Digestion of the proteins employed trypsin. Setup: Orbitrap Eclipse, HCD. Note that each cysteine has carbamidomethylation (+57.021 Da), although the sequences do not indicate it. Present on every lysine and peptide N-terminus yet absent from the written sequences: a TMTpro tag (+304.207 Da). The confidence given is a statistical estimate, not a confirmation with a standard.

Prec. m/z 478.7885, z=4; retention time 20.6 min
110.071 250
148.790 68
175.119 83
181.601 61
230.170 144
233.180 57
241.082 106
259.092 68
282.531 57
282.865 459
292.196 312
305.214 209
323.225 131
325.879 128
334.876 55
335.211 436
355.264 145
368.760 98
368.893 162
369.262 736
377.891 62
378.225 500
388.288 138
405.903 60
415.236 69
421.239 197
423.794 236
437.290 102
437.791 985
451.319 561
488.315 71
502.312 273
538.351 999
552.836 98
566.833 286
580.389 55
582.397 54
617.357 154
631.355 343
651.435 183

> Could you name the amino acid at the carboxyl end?
K = lysine.

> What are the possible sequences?
KHEEELSK
Match confidence: 99%

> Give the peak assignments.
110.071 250 immonium H
148.790 68 unassigned
175.119 83 unassigned
181.601 61 unassigned
230.170 144 unassigned
233.180 57 unassigned
241.082 106 EE-H2O internal
259.092 68 EE internal
282.531 57 unassigned
282.865 459 unassigned
292.196 312 b2+++
305.214 209 tag ion
323.225 131 unassigned
325.879 128 unassigned
334.876 55 unassigned
335.211 436 b3+++
355.264 145 unassigned
368.760 98 unassigned
368.893 162 unassigned
369.262 736 b1++
377.891 62 unassigned
378.225 500 b4+++
388.288 138 unassigned
405.903 60 unassigned
415.236 69 unassigned
421.239 197 b5+++
423.794 236 unassigned
437.290 102 unassigned
437.791 985 b2++
451.319 561 y1+
488.315 71 unassigned
502.312 273 b3++
538.351 999 y2+
552.836 98 unassigned
566.833 286 b4++
580.389 55 unassigned
582.397 54 unassigned
617.357 154 unassigned
631.355 343 b5++
651.435 183 y3+

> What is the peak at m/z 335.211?
m/z 335.211 represents b3+++, namely the first 3 residues (KHE), charge 3+.